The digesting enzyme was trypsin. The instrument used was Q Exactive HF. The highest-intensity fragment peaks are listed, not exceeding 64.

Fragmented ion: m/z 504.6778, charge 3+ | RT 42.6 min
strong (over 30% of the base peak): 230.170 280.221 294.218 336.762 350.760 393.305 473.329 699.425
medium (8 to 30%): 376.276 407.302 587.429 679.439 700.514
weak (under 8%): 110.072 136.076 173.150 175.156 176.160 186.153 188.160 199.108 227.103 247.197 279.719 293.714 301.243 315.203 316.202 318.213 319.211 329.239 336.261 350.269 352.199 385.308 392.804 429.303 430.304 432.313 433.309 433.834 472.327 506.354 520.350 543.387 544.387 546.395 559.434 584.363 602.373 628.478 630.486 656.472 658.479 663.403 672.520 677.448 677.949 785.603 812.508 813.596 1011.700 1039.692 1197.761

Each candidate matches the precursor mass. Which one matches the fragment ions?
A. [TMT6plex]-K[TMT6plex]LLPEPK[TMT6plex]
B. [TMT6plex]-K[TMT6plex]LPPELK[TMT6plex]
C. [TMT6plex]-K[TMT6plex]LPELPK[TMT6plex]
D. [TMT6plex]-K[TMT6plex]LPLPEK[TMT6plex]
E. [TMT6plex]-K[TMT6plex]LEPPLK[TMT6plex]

The peptide is [TMT6plex]-K[TMT6plex]LLPEPK[TMT6plex] (A).

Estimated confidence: 0.99
Marked peaks:
199.108,internal PE-CO
227.103,internal PE
230.170,whole tag
294.218,b1²⁺
350.760,b2²⁺
376.276,y1
407.302,b3²⁺
473.329,y2
520.350,b5²⁺
559.434,a1
584.363,y3-H2O
587.429,b1
602.373,y3
672.520,a2
699.425,y4
700.514,b2
785.603,a3
812.508,y5
813.596,b3
1011.700,a5
1039.692,b5